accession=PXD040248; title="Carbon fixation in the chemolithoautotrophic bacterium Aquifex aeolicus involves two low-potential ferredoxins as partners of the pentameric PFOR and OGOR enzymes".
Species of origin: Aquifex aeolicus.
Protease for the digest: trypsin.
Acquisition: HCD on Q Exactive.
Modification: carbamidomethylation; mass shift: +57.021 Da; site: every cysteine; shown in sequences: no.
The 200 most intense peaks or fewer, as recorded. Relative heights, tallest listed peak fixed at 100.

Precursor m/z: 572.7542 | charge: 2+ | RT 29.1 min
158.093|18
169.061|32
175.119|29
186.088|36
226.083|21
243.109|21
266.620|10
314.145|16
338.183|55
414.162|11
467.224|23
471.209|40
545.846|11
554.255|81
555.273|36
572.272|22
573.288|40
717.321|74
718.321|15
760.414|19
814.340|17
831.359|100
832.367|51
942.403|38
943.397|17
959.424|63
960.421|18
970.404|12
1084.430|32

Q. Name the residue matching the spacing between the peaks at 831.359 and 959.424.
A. A difference of 128.065 is observed; it matches glutamine (Q), residue mass 128.059.

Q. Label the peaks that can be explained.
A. 175.119 -> y1, 338.183 -> y2, 467.224 -> y3, 554.255 -> y4, 717.321 -> y5, 831.359 -> y6, 959.424 -> y7, 186.088 -> b2, 314.145 -> b3, 970.404 -> b8, 814.340 -> y6-NH3, 942.403 -> y7-NH3, 471.209 -> y7-H2O(2+), 169.061 -> b2-NH3, 158.093 -> a2, 243.109 -> internal NQ, 718.321 -> y5 M+1, 832.367 -> y6 M+1, 960.421 -> y7 M+1

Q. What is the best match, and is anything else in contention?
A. ANQNYSEYR 99%

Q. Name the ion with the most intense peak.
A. The peak at m/z 831.359 belongs to y6, i.e. the last 6 residues (NYSEYR), charge 1+.